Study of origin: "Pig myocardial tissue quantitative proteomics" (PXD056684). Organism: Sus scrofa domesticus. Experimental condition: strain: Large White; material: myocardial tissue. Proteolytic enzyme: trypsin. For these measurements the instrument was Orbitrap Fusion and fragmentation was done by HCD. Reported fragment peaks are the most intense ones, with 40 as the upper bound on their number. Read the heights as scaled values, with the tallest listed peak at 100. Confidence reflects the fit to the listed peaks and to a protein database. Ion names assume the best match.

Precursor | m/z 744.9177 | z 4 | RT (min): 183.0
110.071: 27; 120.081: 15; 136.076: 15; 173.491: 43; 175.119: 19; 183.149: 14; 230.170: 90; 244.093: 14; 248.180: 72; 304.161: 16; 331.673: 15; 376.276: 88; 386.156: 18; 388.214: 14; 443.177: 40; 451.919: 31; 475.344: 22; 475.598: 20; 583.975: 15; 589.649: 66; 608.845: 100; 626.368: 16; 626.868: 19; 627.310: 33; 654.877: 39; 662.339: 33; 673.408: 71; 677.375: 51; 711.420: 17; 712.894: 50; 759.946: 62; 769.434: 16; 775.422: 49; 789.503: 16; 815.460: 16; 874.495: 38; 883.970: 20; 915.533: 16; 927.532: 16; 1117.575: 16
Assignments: 175.119 = y1+, 230.170 = intact tag, 304.161 = y2+, 331.673 = b3++, 388.214 = b4++, 626.368 = y9++, 626.868 = y9++ isotope, 627.310 = y5+, 654.877 = y10++, 662.339 = b3+, 711.420 = y11++, 759.946 = y12++, 775.422 = b4+, 815.460 = y13-H2O++, 874.495 = b5+, 1117.575 = b7+
Proposed peptide: (+229.16)-K(+100.02)M(+15.99)GLVDQLVEPLGPGLK(+229.16)PPEER
Confidence: probable, 90%
Modified residues: a TMT 6/10/11-plex tag on the N-terminus, succinylation on K1, oxidation on M2 and a TMT 6/10/11-plex tag on K17; Formula: C127[13C]8H224N30[15N]2O40S; Calculated monoisotopic mass: 2975.6407 Da; Matched intensity: 37%; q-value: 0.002; Order taken from the database: K1-G3, D6-Q7, L8-E10, P14-K17, P18-E20